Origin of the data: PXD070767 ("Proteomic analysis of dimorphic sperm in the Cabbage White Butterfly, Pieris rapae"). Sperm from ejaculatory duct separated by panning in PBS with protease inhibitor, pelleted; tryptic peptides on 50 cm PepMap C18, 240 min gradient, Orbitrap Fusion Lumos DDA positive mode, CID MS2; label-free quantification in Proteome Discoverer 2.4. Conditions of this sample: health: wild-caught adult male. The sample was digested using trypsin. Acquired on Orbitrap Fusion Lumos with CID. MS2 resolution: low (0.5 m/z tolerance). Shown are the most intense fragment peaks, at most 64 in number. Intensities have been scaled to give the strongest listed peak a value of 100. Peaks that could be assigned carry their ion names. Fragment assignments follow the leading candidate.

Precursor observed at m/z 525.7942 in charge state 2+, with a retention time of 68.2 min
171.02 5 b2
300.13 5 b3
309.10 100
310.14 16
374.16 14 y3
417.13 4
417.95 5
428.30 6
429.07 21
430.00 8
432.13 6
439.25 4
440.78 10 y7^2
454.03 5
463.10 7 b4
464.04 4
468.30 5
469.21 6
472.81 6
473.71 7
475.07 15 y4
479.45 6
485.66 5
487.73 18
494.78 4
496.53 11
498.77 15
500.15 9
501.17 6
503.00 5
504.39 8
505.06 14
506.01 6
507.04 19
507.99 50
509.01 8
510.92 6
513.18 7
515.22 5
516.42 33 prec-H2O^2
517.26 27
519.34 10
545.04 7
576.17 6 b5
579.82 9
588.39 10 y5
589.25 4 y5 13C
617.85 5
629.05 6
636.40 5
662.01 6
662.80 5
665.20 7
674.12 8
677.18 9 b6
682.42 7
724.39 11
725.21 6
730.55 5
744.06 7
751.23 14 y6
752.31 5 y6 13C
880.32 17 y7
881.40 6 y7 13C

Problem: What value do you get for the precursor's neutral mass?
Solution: 1049.574 Da, i.e. (m/z − 1.00728) × 2.

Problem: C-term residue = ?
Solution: That is lysine (K).

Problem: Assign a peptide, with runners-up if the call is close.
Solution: GLEYLTNLK
Probability correct: 99%
Lower-ranked matches: n/a

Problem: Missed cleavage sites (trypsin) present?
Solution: Zero.

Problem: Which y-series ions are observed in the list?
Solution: y3, y4, y5, y6 and y7.

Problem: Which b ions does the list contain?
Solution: b2, b3, b4, b5 and b6.

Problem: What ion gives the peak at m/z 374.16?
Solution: That peak, m/z 374.16, is y3: the last 3 residues (NLK), charge 1+.